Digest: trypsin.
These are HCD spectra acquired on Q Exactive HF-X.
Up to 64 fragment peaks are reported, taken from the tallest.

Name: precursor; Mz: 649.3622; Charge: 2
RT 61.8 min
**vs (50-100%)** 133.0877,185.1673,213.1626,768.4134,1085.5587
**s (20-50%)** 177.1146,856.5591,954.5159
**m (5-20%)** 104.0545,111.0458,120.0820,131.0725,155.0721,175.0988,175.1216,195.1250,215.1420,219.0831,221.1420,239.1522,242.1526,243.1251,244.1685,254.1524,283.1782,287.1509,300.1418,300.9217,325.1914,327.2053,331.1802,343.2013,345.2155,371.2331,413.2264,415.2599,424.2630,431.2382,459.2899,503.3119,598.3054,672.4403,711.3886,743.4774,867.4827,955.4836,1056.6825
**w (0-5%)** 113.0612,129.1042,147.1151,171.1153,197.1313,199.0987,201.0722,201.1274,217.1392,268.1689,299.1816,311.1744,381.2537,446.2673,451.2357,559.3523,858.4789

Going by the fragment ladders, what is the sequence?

Precursor record: m/z 649.3622 | charge 2+ | neutral mass 1296.710 Da.

The y series is read from the C-terminus and starts from water plus a proton (19.018):
y1 175.1216: +156.1038 = R
y3 451.2357: +276.1141 = a mass that would fit E + F
y4 598.3054: +147.0697 = F
y5 711.3886: +113.0832 = L/I
y6 768.4134: +57.0248 = G
y7 867.4827: +99.0693 = V
y8 954.5159: +87.0332 = S
y9 1085.5587: +131.0428 = M
From: last y ion; to: whole peptide (MH+); difference: 212.16 = a mass that would fit L/I + V

b ladder from the N-terminus, baseline proton = 1.007:
b2 213.1626: +212.1553 = a mass that would fit L/I + V
b4 431.2382: +218.0756 = a mass that would fit A + M(+15.99), or M + S

These singly charged ions give only part of the sequence: <gap 212.1553>MSVGLF<gap 276.1141>R. L is written for L/I.

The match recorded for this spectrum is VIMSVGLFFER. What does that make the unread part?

- VI: calculated 212.152, observed 212.1553
- FE: calculated 276.111, observed 276.1141
The whole peptide comes to 1296.690 Da, against 1296.710 measured.

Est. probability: 0.99
Fragment annotation: y1 175.12; y3 451.24; y4 598.31; y5 711.39; y6 768.41; y7 867.48; y8 954.52; y9 1085.56; b2 213.16; b4 431.24; b4-H2O 413.23; a2 185.17; internal-GL 171.12; internal-MS-H2O 201.07; internal-MS 219.08; immonium M 104.05; immonium F 120.08